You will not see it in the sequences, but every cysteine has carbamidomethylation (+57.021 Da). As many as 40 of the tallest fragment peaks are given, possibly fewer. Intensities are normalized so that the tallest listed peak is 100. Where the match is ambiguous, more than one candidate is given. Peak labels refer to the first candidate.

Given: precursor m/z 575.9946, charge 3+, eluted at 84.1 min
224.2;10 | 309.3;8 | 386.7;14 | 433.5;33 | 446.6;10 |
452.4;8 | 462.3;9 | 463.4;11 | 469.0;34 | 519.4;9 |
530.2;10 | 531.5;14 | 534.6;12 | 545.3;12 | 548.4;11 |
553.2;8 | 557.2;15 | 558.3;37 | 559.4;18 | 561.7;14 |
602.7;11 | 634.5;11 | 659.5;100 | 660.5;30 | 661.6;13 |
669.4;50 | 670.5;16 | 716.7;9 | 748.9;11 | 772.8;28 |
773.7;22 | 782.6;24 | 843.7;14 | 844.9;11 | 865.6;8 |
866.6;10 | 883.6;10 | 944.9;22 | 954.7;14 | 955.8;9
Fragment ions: none made
Likeliest peptide: unidentified
Observed mass: 1724.962 Da

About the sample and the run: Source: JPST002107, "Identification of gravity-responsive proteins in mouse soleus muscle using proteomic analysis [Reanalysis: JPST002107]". Sample from Mus musculus. Recorded for this sample: strain: C57BL/6J; material: soleus muscle; treatment: spaceflight. The proteins had been digested by trypsin. Recorded on LTQ Orbitrap Elite. Expect fragment mass errors of up to 0.5 m/z.